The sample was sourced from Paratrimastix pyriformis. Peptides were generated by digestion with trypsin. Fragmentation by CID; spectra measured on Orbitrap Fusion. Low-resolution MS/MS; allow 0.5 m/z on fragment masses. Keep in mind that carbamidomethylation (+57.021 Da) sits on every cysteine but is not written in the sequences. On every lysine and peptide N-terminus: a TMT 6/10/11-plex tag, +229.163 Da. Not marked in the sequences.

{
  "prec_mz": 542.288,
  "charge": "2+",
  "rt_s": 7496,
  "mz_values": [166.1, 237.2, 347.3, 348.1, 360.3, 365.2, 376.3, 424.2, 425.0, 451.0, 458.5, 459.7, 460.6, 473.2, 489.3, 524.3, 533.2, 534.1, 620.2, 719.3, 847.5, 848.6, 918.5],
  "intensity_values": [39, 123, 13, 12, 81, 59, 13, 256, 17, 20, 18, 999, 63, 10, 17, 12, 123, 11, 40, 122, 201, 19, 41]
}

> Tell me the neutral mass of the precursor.
That works out to 1082.561 Da: (m/z − 1.00728) × 2.

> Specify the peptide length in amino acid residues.
8 residues long.

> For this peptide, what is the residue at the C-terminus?
Phenylalanine (F)

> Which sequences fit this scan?
GADFVQAF
Confidence in the match: 99%

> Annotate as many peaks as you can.
y1 at 166.1, y2 at 237.2, y3 at 365.2, b3 at 473.2, precursor-H2O++ at 533.2, b4 at 620.2, b5 at 719.3, b6 at 847.5, b6 M+1 at 848.6, b7 at 918.5